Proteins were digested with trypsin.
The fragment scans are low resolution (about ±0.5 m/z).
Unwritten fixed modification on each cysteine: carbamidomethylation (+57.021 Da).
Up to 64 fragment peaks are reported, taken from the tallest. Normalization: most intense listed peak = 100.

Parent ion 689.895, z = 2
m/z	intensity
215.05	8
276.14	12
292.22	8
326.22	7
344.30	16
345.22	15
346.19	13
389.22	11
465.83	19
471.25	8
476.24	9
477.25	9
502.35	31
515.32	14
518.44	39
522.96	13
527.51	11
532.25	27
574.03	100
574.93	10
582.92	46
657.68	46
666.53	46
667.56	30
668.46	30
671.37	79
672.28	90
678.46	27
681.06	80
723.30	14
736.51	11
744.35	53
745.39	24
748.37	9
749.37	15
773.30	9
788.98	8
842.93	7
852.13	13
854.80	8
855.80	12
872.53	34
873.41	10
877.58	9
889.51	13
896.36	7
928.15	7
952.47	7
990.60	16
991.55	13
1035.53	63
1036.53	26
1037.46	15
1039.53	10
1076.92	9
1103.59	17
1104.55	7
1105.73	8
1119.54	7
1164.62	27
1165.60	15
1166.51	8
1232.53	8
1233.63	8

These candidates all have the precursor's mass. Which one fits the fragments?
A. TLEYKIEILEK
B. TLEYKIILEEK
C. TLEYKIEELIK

TLEYKIEILEK, listed as A.

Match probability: 99%
Peaks accounted for: 215.05 is b2; 276.14 is y2; 326.22 is b3-H2O; 344.30 is b3; 389.22 is y3; 502.35 is y4; 518.44 is y8²⁺; 582.92 is y9²⁺; 681.06 is prec-H2O²⁺; 744.35 is y6; 745.39 is y6 13C; 748.37 is b6; 872.53 is y7; 873.41 is y7 13C; 877.58 is b7; 990.60 is b8; 1035.53 is y8; 1036.53 is y8 13C; 1103.59 is b9; 1104.55 is b9 13C; 1164.62 is y9; 1165.60 is y9 13C; 1232.53 is b10